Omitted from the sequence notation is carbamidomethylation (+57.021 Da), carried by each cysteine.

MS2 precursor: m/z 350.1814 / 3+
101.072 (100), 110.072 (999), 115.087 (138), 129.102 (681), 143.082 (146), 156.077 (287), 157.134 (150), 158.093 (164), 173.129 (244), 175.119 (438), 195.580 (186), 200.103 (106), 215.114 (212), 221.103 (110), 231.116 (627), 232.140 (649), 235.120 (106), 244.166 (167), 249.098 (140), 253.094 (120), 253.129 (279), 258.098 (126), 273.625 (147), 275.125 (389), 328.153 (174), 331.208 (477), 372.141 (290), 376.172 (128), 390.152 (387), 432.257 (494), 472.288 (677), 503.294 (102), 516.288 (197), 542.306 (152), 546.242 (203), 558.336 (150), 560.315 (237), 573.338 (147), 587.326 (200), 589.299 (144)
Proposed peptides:
- HHDVGATVGR | 99%
Modifications: none; Calculated monoisotopic mass: 1047.5210 Da; Precursor mass error: +1.3 ppm; Bond coverage: 8 of 9; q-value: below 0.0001; Precursor neutral mass: 1047.522 Da; Order taken from the database: none
Labelled peaks: 110.072: imm H, 158.093: y1-NH3, 175.119: y1, 195.580: b3^2, 215.114: y2-NH3, 232.140: y2, 253.094: HD internal, 273.625: b5^2, 275.125: b2, 331.208: y3, 372.141: b3-H2O, 390.152: b3, 432.257: y4, 503.294: y5, 542.306: y6-H2O, 546.242: b5, 560.315: y6

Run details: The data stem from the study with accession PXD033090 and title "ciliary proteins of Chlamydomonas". Sample origin: Chlamydomonas reinhardtii. Conditions of this sample: strain: 21gr (CC-1690, mt+); genotype: wild type; material: cilia. Protease used: trypsin. Instrument used: Q Exactive HF. Fragmentation used: HCD.